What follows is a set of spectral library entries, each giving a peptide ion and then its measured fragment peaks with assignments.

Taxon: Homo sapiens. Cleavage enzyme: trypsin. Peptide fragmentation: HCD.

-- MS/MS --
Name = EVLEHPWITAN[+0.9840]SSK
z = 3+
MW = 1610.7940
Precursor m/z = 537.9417
ProductMz    abundance    Annotation
======================================
110.072      2639         imm H
120.082      630
129.103      1628         y1-H2O
130.066      875
147.114      1128         y1
167.056      917
175.120      701
183.114      6846
201.125      4983         a2
211.109      1339         b2-H2O
215.141      887          int IT
221.105      673
229.120      1008         b2
234.146      814          y2
235.120      705          int HP
243.136      734          int LE
244.095      895
249.099      1617         int EH-H2O
250.988      868
267.110      2269         int EH
284.139      1289         int PW
286.141      657
288.204      622
299.064      4448
301.062      1044
318.169      833
321.178      2949         y3
324.194      610          b3-H2O
332.168      600
374.713      646
380.195      3093         int LEH
389.254      1427
415.038      1059
417.036      661
436.206      2452         y4
502.338      2632
502.758      1572
507.244      3542         y5
533.295      1010
562.287      2466         y10-H2O++
571.291      2148         y10++
590.295      2847         b5-H2O
608.292      10000        y6
615.423      2856
626.804      910          y11-H2O++
635.330      903
635.810      1334         y11++
661.321      748
663.327      1179
674.843      721
684.347      595
686.460      2856
687.349      688          b6-H2O
690.364      1370
692.353      4541         y12++
721.380      2188         y7
733.413      1129
774.395      769
845.431      1272
846.450      1193
873.431      3716         b7-H2O
907.456      1193         y8
986.509      1509         b8-H2O
1004.511     6675
Posterior probability: 99%

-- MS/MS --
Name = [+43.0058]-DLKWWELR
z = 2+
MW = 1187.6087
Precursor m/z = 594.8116
ProductMz    abundance    Annotation
======================================
120.080      235
127.086      2844
129.102      2092
130.065      588
132.080      298
144.113      945
145.097      183
159.091      1533         imm W
165.016      136
169.097      129
175.119      1522         y1
182.092      285
183.113      303
187.086      126
201.123      6860
208.456      140
210.025      161
229.118      1820
288.203      2722         y2
300.189      173
313.164      538
338.171      176
341.161      554
342.171      145
355.070      528
356.068      206
357.065      164
357.212      148
377.132      191
383.193      1422         b3-NH3
387.195      215
400.218      2542         b3
417.245      1582         y3
459.252      484          y6++
488.317      222
542.288      177
573.308      256
586.297      181          b4
603.324      6934         y4
650.031      198
749.455      250
772.367      147
789.401      10000        y5
791.399      192
862.545      232
917.501      996          y6
918.492      248
943.478      1993
960.499      967
Posterior probability: 95%

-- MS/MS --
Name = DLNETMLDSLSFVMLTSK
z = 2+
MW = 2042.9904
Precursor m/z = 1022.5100
ProductMz    abundance    Annotation
======================================
120.082      659          imm F
129.103      1306         y1-H2O
136.077      664
147.114      1242         y1
175.120      533
201.125      5088         a2
216.100      487          int NE-CO
226.083      2279         int NE-H2O
228.137      789          int LN
229.120      4099         b2
234.147      2079         y2
244.096      4937         int NE
284.172      518
327.132      2988         int NET-H2O
335.195      5283         y3
343.163      4207         b3
345.143      2074         int NET
346.183      459          int TML
357.182      607          int LNE
360.161      591          int MLD
373.123      801
448.282      3782         y4
455.179      523          b4-NH3
472.201      2776         b4
510.227      704
528.233      609
535.281      478
538.218      717
555.245      3196         b5-H2O
556.237      1274
573.257      2725         b5
579.323      6245         y5
593.265      525
611.273      648
617.326      622
669.258      1301
678.390      2656         y6
686.286      3579         b6-H2O
687.276      604          b6-NH3
704.297      2159         b6
800.359      650          b7-NH3
817.388      712          b7
825.462      3013         y7
893.443      576
912.493      7861         y8
915.470      576
973.470      489
1001.181     463
1001.423     587          b9-H2O
1017.487     1367
1025.581     1995         y9
1061.520     477
1069.526     682
1073.528     592
1074.542     688
1112.618     5430         y10
1209.639     745          y11-H2O
1227.638     9351         y11
1340.723     10000        y12
1471.762     5264         y13
1554.803     457          y14-H2O
1572.817     4590         y14
1692.314     486
1701.841     553          y15
Posterior probability: 99%